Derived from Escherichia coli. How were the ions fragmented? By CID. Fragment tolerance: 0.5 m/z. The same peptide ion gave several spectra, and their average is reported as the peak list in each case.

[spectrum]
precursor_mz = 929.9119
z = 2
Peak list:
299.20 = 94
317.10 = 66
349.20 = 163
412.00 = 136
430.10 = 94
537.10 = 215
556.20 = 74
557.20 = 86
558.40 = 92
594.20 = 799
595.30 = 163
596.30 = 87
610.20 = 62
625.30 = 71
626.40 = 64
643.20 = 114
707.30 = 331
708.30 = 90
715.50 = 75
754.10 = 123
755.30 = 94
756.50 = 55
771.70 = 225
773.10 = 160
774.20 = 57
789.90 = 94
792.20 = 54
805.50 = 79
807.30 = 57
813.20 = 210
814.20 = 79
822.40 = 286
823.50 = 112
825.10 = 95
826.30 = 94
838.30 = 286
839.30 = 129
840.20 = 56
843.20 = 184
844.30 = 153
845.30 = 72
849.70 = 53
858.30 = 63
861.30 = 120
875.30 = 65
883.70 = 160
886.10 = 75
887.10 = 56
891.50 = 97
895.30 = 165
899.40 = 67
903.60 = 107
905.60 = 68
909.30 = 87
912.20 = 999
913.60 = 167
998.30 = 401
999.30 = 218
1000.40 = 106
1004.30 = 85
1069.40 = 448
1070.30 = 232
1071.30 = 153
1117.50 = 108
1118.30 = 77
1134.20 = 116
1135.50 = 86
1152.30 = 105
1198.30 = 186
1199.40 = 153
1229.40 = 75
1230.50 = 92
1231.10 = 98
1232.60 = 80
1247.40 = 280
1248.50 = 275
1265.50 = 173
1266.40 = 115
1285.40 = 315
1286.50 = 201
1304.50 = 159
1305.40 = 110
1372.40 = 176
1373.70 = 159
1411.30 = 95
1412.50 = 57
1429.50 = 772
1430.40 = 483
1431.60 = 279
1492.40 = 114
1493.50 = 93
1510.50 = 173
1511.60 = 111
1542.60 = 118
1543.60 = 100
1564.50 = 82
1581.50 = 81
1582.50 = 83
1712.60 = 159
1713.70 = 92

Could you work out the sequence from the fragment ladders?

With a charge of 2+, the precursor at m/z 929.9119 amounts to 1857.809 Da as a neutral molecule.

y series, C-terminal end first, starting from the mass of water plus a proton (19.018):
y? 349.20: +330.18 = an unassigned stretch
y? 537.10: +187.90 = a gap that fits G + M, or S + T (order open)
y? 594.20: +57.10 = G
y? 707.30: +113.10 = L/I
y? 838.30: +131.00 = M
y? 998.30: +160.00 = a gap that fits C + G (order open)
y? 1069.40: +71.10 = A
y? 1198.30: +128.90 = E
y? 1285.40: +87.10 = S
y? 1372.40: +87.00 = S
y? 1429.50: +57.10 = G
y? 1542.60: +113.10 = L/I
The gap from the last y ion to the whole peptide (MH+) is 316.22, which corresponds to an unassigned stretch

Stepping through the b ions from the N-terminus, beginning from a proton (1.007):
b? 317.10: +316.09 = an unassigned stretch
b? 430.10: +113.00 = L/I
b? 861.30: +431.20 = an unassigned stretch
b? 1152.30: +291.00 = a gap that fits K/Q + Y (order open)
b? 1265.50: +113.20 = L/I
b? 1510.50: +245.00 = a gap that fits M + N (order open)
b? 1581.50: +71.00 = A
b? 1712.60: +131.10 = M
Gap between the last b ion and the whole peptide (MH+, less water): 128.21 = K/Q

Combined: <316.09>LGSSEA<160.00>MLG<187.90>AM(K/Q). These steps give only the mass of each gap. L stands for leucine or isoleucine, which have the same mass.

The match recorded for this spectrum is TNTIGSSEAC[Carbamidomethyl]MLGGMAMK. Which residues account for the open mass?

316.09 = TNT (calculated 316.138)
160.00 = C[Carbamidomethyl] (calculated 160.031)
187.90 = GM (calculated 188.062)
Calculated mass 1857.809 Da; observed 1857.809 Da.

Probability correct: 99%
Peak annotations:
317.10  b3+
349.20  y3+
430.10  b4+
537.10  y5+
556.20  b6-H2O+
557.20  b6-NH3+
594.20  y6+
595.30  y6+ isotope
643.20  b7-H2O+
707.30  y7+
708.30  y7+ isotope
771.70  y15++
822.40  y16++
838.30  y8+
839.30  y8+ isotope
843.20  b9-H2O+
861.30  b9+
998.30  y9+
999.30  y9+ isotope
1004.30  b10-NH3+
1069.40  y10+
1070.30  y10+ isotope
1152.30  b11+
1198.30  y11+
1199.40  y11+ isotope
1247.40  b12-H2O+
1248.50  b12-H2O+ isotope
1265.50  b12+
1266.40  b12+ isotope
1285.40  y12+
1286.50  y12+ isotope
1304.50  b13-H2O+
1372.40  y13+
1429.50  y14+
1430.40  y14+ isotope
1510.50  b15+
1511.60  b15+ isotope
1542.60  y15+
1543.60  y15+ isotope
1564.50  b16-NH3+
1581.50  b16+
1582.50  b16+ isotope
1712.60  b17+
1713.70  b17+ isotope